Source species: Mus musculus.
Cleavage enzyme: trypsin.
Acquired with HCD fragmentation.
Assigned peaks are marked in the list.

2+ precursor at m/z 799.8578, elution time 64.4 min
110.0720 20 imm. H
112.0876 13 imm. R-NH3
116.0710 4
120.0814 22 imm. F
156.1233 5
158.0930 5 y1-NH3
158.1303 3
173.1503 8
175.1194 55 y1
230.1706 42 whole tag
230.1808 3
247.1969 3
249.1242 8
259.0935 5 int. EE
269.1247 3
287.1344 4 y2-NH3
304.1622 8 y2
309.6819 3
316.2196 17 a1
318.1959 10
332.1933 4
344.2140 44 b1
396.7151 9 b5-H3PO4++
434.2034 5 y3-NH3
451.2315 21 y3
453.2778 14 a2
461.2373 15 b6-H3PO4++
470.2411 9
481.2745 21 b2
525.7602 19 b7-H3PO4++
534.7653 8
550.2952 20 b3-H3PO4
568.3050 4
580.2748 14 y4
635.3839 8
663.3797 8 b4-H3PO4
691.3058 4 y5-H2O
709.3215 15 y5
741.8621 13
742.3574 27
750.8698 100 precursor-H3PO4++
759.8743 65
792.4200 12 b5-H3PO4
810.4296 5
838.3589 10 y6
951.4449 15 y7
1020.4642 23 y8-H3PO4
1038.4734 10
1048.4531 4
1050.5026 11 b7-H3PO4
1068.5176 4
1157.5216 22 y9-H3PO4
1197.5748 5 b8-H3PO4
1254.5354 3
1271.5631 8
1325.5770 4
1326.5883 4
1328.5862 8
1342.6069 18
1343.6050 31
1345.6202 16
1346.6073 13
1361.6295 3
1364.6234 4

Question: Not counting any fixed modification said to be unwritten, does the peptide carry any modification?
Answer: Yes, the peptide has a TMT 6/10/11-plex tag on the N-terminus and phosphorylation on S3.

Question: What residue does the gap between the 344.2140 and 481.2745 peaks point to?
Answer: The difference is 137.0605, which corresponds to histidine (H), residue mass 137.0589.

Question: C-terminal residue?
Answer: Arginine, i.e. R.

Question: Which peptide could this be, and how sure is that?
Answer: [+229.1629]-NHS[+79.9663]LEEEFER - 99%

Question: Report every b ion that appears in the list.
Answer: b1 and b2.